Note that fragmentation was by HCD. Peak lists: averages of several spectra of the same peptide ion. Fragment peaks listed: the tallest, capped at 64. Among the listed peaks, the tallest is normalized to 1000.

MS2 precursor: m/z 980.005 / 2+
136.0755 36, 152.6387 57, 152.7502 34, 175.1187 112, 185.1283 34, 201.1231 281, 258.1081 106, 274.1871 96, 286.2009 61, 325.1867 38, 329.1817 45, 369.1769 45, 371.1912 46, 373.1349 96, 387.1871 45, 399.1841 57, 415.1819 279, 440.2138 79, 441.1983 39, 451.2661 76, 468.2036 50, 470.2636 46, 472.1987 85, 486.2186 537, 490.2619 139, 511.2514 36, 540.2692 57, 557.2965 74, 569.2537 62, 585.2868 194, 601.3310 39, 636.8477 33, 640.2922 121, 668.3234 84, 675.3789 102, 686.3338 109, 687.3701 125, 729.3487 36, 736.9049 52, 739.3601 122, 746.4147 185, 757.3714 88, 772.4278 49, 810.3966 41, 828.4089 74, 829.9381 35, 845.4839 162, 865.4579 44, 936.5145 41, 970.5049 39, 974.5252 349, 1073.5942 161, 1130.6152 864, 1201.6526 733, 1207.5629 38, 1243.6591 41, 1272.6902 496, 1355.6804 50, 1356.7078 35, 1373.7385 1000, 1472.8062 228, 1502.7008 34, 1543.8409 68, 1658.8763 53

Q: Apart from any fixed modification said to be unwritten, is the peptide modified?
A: Yes, the peptide bears carboxymethylation on K15.

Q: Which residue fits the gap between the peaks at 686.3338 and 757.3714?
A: The difference is 71.0376, which corresponds to alanine (A), residue mass 71.0371.

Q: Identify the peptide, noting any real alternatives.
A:
- DIADAVTAAGVEVAK(cm)SEVR (confidence 0.99)

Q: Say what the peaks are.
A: 486.2186 b5; 201.1231 a2; 415.1819 b4; 585.2868 b6; 490.2619 y4; 739.3601 b8-18; 175.1187 y1; 686.3338 b7; 258.1081 internal ADA; 274.1871 y2; 757.3714 b8; 668.3234 b7-18; 557.2965 y10-18^2; 828.4089 b9; 468.2036 b5-18; 371.1912 internal IADA; 387.1871 a4; 810.3966 b9-18; 1356.7078 y13-18

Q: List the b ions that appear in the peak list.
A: b4, b5, b6, b7, b8 and b9.